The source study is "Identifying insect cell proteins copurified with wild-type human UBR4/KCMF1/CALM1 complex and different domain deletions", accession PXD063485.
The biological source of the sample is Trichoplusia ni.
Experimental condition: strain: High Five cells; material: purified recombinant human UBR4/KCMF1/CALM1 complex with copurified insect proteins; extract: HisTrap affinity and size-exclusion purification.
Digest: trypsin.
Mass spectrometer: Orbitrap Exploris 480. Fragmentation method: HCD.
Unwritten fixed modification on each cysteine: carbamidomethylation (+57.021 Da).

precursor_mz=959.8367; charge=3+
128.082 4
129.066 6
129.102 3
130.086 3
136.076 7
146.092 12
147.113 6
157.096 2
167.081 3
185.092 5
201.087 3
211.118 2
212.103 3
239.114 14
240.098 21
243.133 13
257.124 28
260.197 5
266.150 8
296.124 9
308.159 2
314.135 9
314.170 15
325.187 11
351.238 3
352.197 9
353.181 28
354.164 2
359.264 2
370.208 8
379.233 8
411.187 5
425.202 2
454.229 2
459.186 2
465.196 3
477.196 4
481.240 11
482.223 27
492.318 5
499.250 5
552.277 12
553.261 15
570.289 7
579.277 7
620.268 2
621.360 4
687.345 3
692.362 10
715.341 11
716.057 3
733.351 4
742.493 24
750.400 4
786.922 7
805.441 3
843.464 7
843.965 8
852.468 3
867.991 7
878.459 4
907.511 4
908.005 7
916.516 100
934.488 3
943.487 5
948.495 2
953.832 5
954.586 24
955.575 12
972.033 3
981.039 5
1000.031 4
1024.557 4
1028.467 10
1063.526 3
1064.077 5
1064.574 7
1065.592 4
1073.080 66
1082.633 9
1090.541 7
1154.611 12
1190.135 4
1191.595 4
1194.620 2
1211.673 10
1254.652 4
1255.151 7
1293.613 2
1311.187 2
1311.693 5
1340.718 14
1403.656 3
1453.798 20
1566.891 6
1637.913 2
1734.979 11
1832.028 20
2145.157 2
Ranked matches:
#1 QQIEAYPSEPPAILEEQPDQRVVIK (99%)
Calculated monoisotopic mass: 2876.4920 Da; Error: -1.3 ppm; Backbone bonds with an ion: 19 of 24; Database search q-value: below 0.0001; Organism: Trichoplusia ni; Precursor neutral mass: 2876.488 Da
Assignments:
147.113 → y1
260.197 → y2
359.264 → y3
742.493 → y6
1082.633 → y9
1211.673 → y10
1340.718 → y11
1453.798 → y12
1566.891 → y13
1637.913 → y14
1734.979 → y15
867.991 → y15^2+
1832.028 → y16
916.516 → y16^2+
981.039 → y17^2+
1024.557 → y18^2+
2145.157 → y19
1073.080 → y19^2+
1154.611 → y20^2+
1190.135 → y21^2+
1254.652 → y22^2+
1311.187 → y23^2+
257.124 → b2
370.208 → b3
499.250 → b4
570.289 → b5
733.351 → b6
129.102 → y1-18
130.086 → y1-17
907.511 → y16-18^2+
908.005 → y16-17^2+
972.033 → y17-18^2+
1064.077 → y19-18^2+
1064.574 → y19-17^2+
239.114 → b2-18
240.098 → b2-17
352.197 → b3-18
353.181 → b3-17
481.240 → b4-18
482.223 → b4-17
552.277 → b5-18
553.261 → b5-17
715.341 → b6-18
1028.467 → b9-18
1293.613 → b12-18
953.832 → prec-18^3+
157.096 → int PS-28
167.081 → int PS-18
185.092 → int PS
201.087 → int EA
243.133 → int IE
266.150 → int PPA
296.124 → int PSE-18
314.135 → int PSE
314.170 → int IEA
379.233 → int PPAI
411.187 → int PSEP
477.196 → int YPSE
492.318 → int PPAIL
579.277 → int PSEPPA
621.360 → int PPAILE
136.076 → imm(Y)
1255.151 → y22^2+ isotope
1311.693 → y23^2+ isotope